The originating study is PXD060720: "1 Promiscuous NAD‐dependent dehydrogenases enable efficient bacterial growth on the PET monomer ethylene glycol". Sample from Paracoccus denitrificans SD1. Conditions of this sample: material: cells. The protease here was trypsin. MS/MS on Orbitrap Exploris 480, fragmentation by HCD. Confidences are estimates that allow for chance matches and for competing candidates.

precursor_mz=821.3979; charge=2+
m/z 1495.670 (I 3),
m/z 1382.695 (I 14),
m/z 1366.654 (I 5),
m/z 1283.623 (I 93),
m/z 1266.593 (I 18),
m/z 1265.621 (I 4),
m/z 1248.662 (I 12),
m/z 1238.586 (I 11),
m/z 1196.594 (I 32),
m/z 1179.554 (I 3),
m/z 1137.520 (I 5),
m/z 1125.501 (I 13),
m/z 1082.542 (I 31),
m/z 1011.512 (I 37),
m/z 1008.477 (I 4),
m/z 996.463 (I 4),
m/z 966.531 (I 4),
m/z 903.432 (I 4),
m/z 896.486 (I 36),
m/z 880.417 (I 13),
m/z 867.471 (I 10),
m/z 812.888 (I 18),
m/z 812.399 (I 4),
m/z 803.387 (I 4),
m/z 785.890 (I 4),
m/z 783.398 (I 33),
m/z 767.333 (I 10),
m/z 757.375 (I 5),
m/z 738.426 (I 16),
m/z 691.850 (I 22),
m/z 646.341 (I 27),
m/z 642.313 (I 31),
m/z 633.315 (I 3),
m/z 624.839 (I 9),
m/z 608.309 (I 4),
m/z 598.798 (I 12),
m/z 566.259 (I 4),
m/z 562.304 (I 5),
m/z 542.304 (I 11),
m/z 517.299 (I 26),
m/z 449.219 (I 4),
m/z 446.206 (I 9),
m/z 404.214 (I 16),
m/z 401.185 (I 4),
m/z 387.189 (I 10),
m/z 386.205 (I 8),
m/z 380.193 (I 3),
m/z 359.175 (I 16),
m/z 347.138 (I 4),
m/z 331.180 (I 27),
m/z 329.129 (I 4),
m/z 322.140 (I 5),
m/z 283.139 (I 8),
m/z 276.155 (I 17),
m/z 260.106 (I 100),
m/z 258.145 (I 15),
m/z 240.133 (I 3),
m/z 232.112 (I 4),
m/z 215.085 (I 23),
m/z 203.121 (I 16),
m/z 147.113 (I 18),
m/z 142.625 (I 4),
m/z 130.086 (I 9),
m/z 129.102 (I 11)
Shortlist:
1. AGMVSNADLHELQEK (99%)
Mods: none
Elemental formula: C68H112N20O25S
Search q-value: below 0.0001
Protein match: Putative transcriptional regulator, IclR family (Pden_3231, A1B718)
Protein positions: 117-131
Organism: Paracoccus denitrificans
Neutral mass: 1640.781 Da
Residues whose order the peaks leave open: none
Ion assignments: 147.113 y_1, 276.155 y_2, 404.214 y_3, 517.299 y_4, 646.341 y_5, 783.398 y_6, 896.486 y_7, 1011.512 y_8, 1082.542 y_9, 1196.594 y_10, 598.798 y_10^2, 1283.623 y_11, 642.313 y_11^2, 1382.695 y_12, 691.850 y_12^2, 757.375 y_13^2, 785.890 y_14^2, 260.106 b_3, 359.175 b_4, 446.206 b_5, 996.463 b_10, 1125.501 b_11, 1238.586 b_12, 1366.654 b_13, 1495.670 b_14, 129.102 y_1-H2O, 130.086 y_1-NH3, 258.145 y_2-H2O, 386.205 y_3-H2O, 387.189 y_3-NH3, 1179.554 y_10-NH3, 1265.621 y_11-H2O, 1266.593 y_11-NH3, 633.315 y_11-H2O^2, 232.112 a_3, 331.180 a_4, 812.399 precursor-H2O^2, 812.888 precursor-NH3^2, 380.193 int(LHE)